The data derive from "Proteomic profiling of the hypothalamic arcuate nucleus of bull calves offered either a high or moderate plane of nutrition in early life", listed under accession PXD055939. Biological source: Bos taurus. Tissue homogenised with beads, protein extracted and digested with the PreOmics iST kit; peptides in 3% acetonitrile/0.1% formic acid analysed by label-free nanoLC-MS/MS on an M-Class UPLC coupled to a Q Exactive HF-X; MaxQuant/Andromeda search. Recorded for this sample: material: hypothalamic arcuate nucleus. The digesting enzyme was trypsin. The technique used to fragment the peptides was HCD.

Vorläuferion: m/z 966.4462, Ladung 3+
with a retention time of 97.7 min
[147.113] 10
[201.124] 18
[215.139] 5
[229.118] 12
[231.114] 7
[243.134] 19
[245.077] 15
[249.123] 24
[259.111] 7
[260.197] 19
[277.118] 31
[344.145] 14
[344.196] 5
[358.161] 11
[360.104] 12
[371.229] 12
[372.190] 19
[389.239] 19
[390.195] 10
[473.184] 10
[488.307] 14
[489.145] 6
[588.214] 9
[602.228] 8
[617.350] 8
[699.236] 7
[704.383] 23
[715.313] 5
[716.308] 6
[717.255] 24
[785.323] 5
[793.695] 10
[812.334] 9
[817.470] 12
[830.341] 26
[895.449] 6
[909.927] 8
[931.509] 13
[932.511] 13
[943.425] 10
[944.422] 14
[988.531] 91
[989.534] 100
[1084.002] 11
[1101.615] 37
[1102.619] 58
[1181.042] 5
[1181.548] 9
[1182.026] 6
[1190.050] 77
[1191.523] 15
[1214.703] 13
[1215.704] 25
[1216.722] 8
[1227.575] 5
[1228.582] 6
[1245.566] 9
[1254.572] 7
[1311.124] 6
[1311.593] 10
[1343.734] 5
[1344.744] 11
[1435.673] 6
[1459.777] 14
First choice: EFLEPDSWETLDHQQFFTEEELK - fairly confident, 90%
Error: +3.0 ppm
Matched intensity: 28%
Bond coverage: 9 of 22
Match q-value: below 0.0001
Observed mass: 2896.317 Da
Fragment assignments: 147.113 is y1; 260.197 is y2; 389.239 is y3; 895.449 is y7; 1435.673 is y11; 1084.002 is y17^2; 1190.050 is y19^2; 1254.572 is y20^2; 1311.124 is y21^2; 277.118 is b2; 390.195 is b3; 371.229 is y3-H2O; 1181.042 is y19-H2O^2; 1181.548 is y19-NH3^2; 1245.566 is y20-H2O^2; 259.111 is b2-H2O; 372.190 is b3-H2O; 1182.026 is b19-NH3^2; 249.123 is a2